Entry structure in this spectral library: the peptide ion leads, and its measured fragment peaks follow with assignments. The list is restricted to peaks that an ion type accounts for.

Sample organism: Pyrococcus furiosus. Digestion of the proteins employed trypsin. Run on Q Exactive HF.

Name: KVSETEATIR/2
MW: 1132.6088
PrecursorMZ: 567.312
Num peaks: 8
175.119 7 y1+
200.177 4 a2+
228.170 7 b2+
460.286 19 y4+
690.379 10 y6+
819.427 6 y7+
906.453 100 y8+
1005.523 27 y9+
Conf.: confident

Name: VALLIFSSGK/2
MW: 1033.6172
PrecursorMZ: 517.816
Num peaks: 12
120.081 16 imm(F)
129.102 17 y1-H2O+
143.118 79 a2+
171.113 100 b2+
204.135 20 y2+
284.199 40 b3+
291.167 24 y3+
378.200 52 y4+
525.266 94 y5+
638.349 84 y6+
751.438 39 y7+
864.520 36 y8+
Conf.: confident

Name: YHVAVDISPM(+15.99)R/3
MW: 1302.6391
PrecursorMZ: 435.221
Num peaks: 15
110.072 27 imm(H)
136.075 10 imm(Y)
175.119 46 y1+
178.108 11 y3-CH4SO++
210.107 11 y3++
253.623 7 y4++
301.129 88 b2+
355.208 100 y3-CH4SO+
400.198 54 b3+
419.206 64 y3+
442.238 56 y4-CH4SO+
471.235 31 b4+
506.237 35 y4+
670.354 10 y6-CH4SO+
685.328 28 b6+
Conf.: confident